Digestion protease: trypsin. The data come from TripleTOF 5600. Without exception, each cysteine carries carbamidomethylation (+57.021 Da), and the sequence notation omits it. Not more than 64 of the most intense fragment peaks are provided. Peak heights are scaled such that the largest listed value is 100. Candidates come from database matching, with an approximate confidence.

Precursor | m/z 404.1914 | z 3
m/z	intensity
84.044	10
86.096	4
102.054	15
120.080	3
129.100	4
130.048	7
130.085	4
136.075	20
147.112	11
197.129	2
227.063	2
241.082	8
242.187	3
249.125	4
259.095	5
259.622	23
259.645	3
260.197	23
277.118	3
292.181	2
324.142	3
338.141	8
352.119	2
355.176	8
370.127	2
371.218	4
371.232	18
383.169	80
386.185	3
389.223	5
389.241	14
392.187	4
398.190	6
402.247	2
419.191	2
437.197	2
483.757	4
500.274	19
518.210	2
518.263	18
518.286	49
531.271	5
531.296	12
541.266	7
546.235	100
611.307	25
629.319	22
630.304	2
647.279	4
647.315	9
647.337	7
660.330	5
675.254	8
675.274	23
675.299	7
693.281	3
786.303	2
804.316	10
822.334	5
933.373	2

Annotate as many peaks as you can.
- y1, 147.11
- y2, 260.20
- y3, 389.24
- y4, 518.29
- y4++, 259.65
- y5, 647.32
- y7++, 483.76
- y8++, 541.27
- b5, 693.28
- b6, 822.33
- y1-NH3, 130.09
- y2-H2O, 242.19
- y3-H2O, 371.23
- y4-H2O, 500.27
- y5-H2O, 629.32
- y5-NH3, 630.30
- b2-H2O, 227.06
- b3-H2O, 383.17
- b4-H2O, 546.24
- b5-H2O, 675.27
- b5-H2O++, 338.14
- b6-H2O, 804.32
- b7-H2O, 933.37
- a1, 102.05
- parent-H2O+++, 398.19
- internal EE-H2O, 241.08
- internal EE, 259.10
- imm(E-H2O), 84.04
- imm(L/I), 86.10
- imm(Y), 136.08

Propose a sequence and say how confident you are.
EDRYEEEIK (secure)

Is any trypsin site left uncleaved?
The chain stayed uncut after R3, which makes 1.

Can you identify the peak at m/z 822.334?
Assignment for m/z 822.334: b6, i.e. the first 6 residues (EDRYEE), charge 1+.

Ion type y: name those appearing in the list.
y1, y2, y3, y4, y5, y7 and y8.